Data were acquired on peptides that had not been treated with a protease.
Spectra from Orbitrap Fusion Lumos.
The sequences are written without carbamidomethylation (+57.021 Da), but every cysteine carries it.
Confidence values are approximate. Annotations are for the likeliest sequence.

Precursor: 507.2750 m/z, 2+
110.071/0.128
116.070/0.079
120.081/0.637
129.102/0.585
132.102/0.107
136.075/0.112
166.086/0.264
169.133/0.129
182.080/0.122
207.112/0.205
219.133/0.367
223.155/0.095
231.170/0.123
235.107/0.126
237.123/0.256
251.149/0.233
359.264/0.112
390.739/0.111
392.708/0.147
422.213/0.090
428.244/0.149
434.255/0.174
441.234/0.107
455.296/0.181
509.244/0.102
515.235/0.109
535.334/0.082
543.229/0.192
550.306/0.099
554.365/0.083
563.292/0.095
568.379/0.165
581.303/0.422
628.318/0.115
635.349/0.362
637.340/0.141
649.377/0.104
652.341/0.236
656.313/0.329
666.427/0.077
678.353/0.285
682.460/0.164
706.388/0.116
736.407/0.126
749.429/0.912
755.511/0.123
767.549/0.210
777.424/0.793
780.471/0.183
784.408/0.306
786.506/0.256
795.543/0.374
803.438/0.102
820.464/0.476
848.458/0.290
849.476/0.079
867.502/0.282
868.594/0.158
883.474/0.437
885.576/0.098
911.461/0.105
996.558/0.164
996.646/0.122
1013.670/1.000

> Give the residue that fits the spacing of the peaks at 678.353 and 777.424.
They sit 99.071 apart, and that matches valine (V) (residue mass 99.068).

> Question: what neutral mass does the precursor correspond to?
A neutral mass of 1012.535 Da follows from (m/z − 1.00728) × 2.

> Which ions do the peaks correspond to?
166.086,y1
237.123,y2
251.149,b2
581.303,b5
678.353,b6
777.424,b7
848.458,b8
563.292,b5-H2O
223.155,a2
749.429,a7
820.464,a8
110.071,H immonium
120.081,F immonium

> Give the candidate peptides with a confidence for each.
HLKSDPVAF
Confidence: 0.99
Alternatives: none close
Probable co-eluting peptide: KVLNKVITV (2+, m/z 507.34): y2 219.133, b4 455.296, b6 682.460, y7 786.506, b7 795.543, y8 885.576